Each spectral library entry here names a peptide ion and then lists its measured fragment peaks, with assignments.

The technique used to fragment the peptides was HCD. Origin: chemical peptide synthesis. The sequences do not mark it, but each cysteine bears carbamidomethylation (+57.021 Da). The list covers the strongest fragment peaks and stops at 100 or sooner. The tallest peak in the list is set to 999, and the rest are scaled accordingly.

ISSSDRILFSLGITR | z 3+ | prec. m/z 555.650
120.081	98	Imm-F
129.102	29	?
173.128	117	a2
175.119	21	y1
183.113	17	b2-H2O
185.165	13	?
199.181	21	internal IL-CO
201.123	141	b2
227.175	13	internal IL
233.165	86	internal LF-CO
261.159	58	internal LF
270.145	13	b3-H2O
276.168	13	y2
280.182	15	y5^2
366.206	21	?
371.241	25	y3-H2O
380.204	19	b7^2
389.251	22	y3
422.748	35	?
436.745	19	b8^2
443.762	23	?
446.272	223	y4
453.739	10	?
484.324	31	?
487.215	10	?
496.282	13	?
509.260	14	?
510.281	12	b9^2
543.645	13	?
544.791	26	b10-H2O^2
549.652	17	precursor-H2O^3
549.977	34	precursor-NH3^3
553.796	12	b10^2
559.356	60	y5
588.368	27	y10^2
590.285	41	?
596.338	12	?
631.394	36	?
645.880	26	y11^2
646.318	14	b6
646.388	121	y6
646.827	61	?
672.371	12	?
684.854	11	?
689.396	77	y12^2
702.434	14	?
703.370	201	?
720.425	12	?
723.907	25	y13-H2O^2
732.912	757	y13^2
740.902	10	?
741.387	12	b7-H2O
746.901	12	?
758.418	114	?
759.400	61	b7
767.423	62	y14-H2O^2
776.428	999	y14^2
780.405	40	?
781.420	46	?
784.945	17	?
789.461	22	?
793.457	92	y7
836.427	12	?
872.483	48	b8
898.511	13	?
906.461	22	?
1019.551	20	b9
1035.527	20	?
1088.572	19	b10-H2O
1106.586	31	b10
1179.560	14	?
How sure: 99%